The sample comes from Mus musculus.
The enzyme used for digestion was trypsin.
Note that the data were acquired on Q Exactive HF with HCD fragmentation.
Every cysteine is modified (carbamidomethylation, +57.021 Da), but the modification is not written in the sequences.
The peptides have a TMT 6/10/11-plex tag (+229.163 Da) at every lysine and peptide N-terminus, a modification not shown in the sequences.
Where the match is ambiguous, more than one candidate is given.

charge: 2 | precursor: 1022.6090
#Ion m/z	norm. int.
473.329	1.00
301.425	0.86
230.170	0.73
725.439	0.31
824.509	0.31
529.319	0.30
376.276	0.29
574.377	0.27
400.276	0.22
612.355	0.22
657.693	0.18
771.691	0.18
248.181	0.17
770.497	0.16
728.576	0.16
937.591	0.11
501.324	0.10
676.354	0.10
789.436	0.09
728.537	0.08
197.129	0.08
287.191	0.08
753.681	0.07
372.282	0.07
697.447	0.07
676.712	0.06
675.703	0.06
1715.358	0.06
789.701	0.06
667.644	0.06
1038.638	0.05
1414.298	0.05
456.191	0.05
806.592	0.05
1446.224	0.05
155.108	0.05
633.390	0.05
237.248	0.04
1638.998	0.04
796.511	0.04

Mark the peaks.
whole tag = 230.170, b1 = 287.191, a2 = 372.282, y1 = 376.276, b2 = 400.276, y2 = 473.329, a3 = 501.324, b3 = 529.319, y3 = 574.377, b4-CH4SO = 612.355, b4 = 676.354, b5-CH4SO = 725.439, y5 = 770.497, b5 = 789.436, b6-CH4SO = 824.509, b7-CH4SO = 937.591, b8-CH4SO = 1038.638

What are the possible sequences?
GLEM[Oxidation]LVLTATPVTPK
Confidence in the match: near certain, 99%
Other candidates: none close

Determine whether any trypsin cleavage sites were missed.
No missed sites.

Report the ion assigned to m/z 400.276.
Peak m/z 400.276 -> b2: the first 2 residues (GL), charge 1+.

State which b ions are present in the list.
b1, b2, b3, b4 and b5.